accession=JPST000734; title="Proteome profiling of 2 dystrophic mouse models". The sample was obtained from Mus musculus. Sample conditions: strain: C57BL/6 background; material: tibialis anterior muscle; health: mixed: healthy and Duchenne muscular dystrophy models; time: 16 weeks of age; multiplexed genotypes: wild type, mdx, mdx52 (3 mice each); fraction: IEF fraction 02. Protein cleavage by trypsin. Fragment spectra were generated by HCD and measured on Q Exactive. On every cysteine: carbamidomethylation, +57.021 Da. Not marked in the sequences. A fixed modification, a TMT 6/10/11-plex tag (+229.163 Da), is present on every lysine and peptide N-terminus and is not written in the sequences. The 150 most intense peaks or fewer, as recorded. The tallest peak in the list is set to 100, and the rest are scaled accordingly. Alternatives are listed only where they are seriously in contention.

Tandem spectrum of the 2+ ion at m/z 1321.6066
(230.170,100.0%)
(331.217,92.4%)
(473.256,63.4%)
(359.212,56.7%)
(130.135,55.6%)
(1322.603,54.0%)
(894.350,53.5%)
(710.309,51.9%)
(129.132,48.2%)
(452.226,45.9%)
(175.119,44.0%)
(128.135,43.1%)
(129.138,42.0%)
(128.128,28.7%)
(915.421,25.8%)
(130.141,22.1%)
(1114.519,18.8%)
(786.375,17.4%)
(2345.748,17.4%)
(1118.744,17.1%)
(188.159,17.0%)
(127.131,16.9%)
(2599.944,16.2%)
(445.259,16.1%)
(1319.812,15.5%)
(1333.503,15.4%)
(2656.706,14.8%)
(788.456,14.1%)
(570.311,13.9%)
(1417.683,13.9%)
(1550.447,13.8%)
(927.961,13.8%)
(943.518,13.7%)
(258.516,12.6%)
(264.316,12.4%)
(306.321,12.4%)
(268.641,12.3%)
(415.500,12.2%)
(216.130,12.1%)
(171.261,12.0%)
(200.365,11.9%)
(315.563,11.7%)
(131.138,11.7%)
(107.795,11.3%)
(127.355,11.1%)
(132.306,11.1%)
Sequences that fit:
* ENPSEEAQNLVEFTDEEGYGR [90%]
Chemical formula: C109[13C]4H169N28[15N]O44 | Monoisotopic mass: 2641.1983 Da | Species: Mus musculus | Order not shown by the fragments: S4-E5, A7-Q8, N9-D15, G18-G20
Peak identities:
m/z 127.131: reporter ion
m/z 128.128: reporter ion
m/z 128.135: reporter ion
m/z 129.132: reporter ion
m/z 129.138: reporter ion
m/z 130.135: reporter ion
m/z 130.141: reporter ion
m/z 131.138: reporter ion
m/z 175.119: y1
m/z 230.170: tag ion
m/z 331.217: a1
m/z 359.212: b1
m/z 445.259: a2
m/z 452.226: y4
m/z 473.256: b2
m/z 570.311: b3
m/z 710.309: y6
m/z 786.375: b5
m/z 915.421: b6
m/z 1114.519: b8